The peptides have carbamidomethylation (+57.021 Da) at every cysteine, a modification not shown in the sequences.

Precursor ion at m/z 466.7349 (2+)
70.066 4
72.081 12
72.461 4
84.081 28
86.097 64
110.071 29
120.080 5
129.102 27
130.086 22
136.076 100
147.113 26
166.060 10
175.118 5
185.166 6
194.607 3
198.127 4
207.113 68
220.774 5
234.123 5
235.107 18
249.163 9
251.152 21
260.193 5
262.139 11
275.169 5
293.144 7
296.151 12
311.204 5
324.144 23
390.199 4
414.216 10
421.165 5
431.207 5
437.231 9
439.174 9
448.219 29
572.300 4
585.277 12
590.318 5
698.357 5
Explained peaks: 147.113 [y1 +K], 262.139 [y2 +D], 448.219 [y3 +W], 585.277 [y4 +H], 293.144 [y4(2+)], 698.357 [y5 +I], 235.107 [b2 +AY], 129.102 [y1-H2O], 130.086 [y1-NH3], 234.123 [b4-H2O(2+)], 207.113 [a2], 251.152 [internal IH], 296.151 [internal HW-CO], 324.144 [internal HW], 414.216 [internal YIH], 437.231 [internal IHW], 439.174 [internal HWD], 84.081 [imm K-NH3], 86.097 [imm L/I], 110.071 [imm H], 136.076 [imm Y]
Rank 1: AYIHWDK
Posterior probability: 99%
Modified residues: none
Mass error: +0.0 ppm
Explained intensity: 84%
Bond coverage: 5 of 6
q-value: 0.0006
Protein: PTS system, mannose-specific IID component (SP_0282, A0A0H2UNG8)
Precursor neutral mass: 931.455 Da
Stretches of unproven order: A1-Y2

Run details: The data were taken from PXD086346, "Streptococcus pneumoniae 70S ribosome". This sample is of Streptococcus pneumoniae TIGR4 origin. Experimental condition: strain: TIGR4; material: purified 70S ribosome; extract: in-gel trypsin digest, three gel slices. Peptides were generated by digestion with trypsin. MS/MS acquired on Q Exactive HF.